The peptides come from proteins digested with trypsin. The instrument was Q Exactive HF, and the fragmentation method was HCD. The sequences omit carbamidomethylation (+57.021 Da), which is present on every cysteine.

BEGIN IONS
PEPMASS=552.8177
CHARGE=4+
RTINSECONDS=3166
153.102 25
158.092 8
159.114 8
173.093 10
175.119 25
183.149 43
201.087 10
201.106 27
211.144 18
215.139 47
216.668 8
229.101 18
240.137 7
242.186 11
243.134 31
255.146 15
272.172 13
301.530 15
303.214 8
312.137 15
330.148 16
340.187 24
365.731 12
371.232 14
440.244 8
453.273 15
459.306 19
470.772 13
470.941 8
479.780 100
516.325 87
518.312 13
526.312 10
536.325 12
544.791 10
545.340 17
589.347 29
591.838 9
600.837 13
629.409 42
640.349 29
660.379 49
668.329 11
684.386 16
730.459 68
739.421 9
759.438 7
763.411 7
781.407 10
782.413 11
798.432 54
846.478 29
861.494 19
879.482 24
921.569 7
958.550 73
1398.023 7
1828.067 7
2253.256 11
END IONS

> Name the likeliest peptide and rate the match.
  LKELAENPIELPMTIGGVKR (99%)

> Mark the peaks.
158.09 is y1-NH3, 173.09 is internal AE-CO, 175.12 is y1, 183.15 is internal PI-CO, 201.09 is internal AE, 201.11 is internal PM-CO, 211.14 is internal PI, 215.14 is internal TI, 229.10 is internal PM, 242.19 is b2, 243.13 is internal EL, 303.21 is y2, 312.14 is internal PMT-H2O, 330.15 is internal PMT, 340.19 is internal PIE, 365.73 is y7 2+, 371.23 is b3, 453.27 is internal PIEL, 459.31 is y4, 470.77 is y9-H2O 2+, 470.94 is y13 3+, 479.78 is y9 2+, 516.33 is y5, 536.33 is y10 2+, 591.84 is y11-H2O 2+, 600.84 is y11 2+, 629.41 is y6, 684.39 is b6, 730.46 is y7, 781.41 is b7-NH3, 798.43 is b7, 861.49 is y8, 958.55 is y9
Probably mixed in: GRGGVVNVASVAAFVPR/3 at m/z 552.65, with 272.17 is y2, 518.31 is y4, 526.31 is b6, 589.35 is y5, 640.35 is b7, 660.38 is y6, 739.42 is b8, 846.48 is y8